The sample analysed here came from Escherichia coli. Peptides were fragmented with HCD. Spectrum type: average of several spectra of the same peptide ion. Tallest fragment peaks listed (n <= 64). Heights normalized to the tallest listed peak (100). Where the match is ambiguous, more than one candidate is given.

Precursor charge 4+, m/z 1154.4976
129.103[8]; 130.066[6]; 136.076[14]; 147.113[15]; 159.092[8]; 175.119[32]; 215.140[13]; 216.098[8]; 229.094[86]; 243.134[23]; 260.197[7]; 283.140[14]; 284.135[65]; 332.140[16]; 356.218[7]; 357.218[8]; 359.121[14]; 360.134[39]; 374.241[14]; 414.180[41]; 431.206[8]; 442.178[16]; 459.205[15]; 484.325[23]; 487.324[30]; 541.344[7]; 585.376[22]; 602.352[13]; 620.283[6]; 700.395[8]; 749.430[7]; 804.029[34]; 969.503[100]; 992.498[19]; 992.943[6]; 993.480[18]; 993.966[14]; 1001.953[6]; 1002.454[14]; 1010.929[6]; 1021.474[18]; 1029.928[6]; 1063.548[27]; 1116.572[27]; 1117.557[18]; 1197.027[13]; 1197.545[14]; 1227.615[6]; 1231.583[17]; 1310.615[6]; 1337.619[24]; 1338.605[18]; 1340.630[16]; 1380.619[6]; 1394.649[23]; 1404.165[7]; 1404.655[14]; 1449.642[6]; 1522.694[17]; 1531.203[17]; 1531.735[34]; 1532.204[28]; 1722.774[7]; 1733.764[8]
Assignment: GGNMVDQDWM(ox)DSSN(deam)PGTWTDESRHPDTQLNYANEFDLNIK, 80%; alternatively something unlisted, 20%
Peak labels:
b3+: 229.094
b4+: 360.134
y4+: 487.324
y9+: 1063.548
y23-H2O++: 1394.649
y8+: 992.498
y26-NH3++: 1522.694
y26++: 1531.203
y11+: 1340.630
a4+: 332.140
b5-NH3+: 442.178
y1+: 147.113
b5+: 459.205
imm Y: 136.076
int DQD: 359.121
y3+: 374.241
y5+: 602.352
imm W: 159.092
y1-H2O+: 129.103
y3-NH3+: 357.218
a5+: 431.206
y2+: 260.197
y6+: 749.430
y22++: 1310.615